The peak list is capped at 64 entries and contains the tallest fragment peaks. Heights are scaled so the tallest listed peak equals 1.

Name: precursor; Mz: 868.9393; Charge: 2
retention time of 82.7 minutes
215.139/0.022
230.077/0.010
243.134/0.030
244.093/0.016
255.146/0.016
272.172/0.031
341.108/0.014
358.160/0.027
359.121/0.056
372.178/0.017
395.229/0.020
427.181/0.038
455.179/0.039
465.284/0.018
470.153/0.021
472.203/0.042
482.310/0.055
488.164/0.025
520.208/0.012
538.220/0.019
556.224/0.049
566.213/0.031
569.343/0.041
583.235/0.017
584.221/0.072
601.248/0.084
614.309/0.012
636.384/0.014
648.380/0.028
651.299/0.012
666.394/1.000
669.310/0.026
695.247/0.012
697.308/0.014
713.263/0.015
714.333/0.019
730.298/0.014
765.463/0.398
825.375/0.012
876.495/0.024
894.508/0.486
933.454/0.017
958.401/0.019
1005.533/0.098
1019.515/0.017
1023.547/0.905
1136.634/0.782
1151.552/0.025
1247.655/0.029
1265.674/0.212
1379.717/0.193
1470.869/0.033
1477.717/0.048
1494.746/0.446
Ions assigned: y2 (272.172), y4 (482.310), y5 (569.343), y6 (666.394), y7 (765.463), y8 (894.508), y9 (1023.547), y10 (1136.634), y11 (1265.674), y12 (1379.717), y13 (1494.746), b2 (243.134), b3 (358.160), b4 (472.203), b5 (601.248), b6 (714.333), y2-NH3 (255.146), y4-NH3 (465.284), y6-H2O (648.380), y8-H2O (876.495), y9-H2O (1005.533), y11-H2O (1247.655), y13-NH3 (1477.717), b4-NH3 (455.179), b5-H2O (583.235), b5-NH3 (584.221), b6-NH3 (697.308), a2 (215.139), int(DN) (230.077), int(NE) (244.093), int(EDN-H2O) (341.108), int(EDN) (359.121), int(ELE) (372.178), int(PSPL) (395.229), int(EDNE) (488.164)
Top hit: LEDNELEEVPSPLPR (almost certain)
Monoisotopic mass: 1735.8628 Da | Explained intensity: 93% | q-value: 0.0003 | Source protein: Keratocan (Kera, O35367) | Position in protein: 129-143 | Protein's organism: Mus musculus

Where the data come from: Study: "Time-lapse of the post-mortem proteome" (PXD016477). Sample organism: Mus musculus. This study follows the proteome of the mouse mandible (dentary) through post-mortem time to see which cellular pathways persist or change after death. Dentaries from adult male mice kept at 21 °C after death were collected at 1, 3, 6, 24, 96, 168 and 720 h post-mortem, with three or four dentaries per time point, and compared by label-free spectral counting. Proteins were proteolysed with trypsin. The instrument was Q Exactive.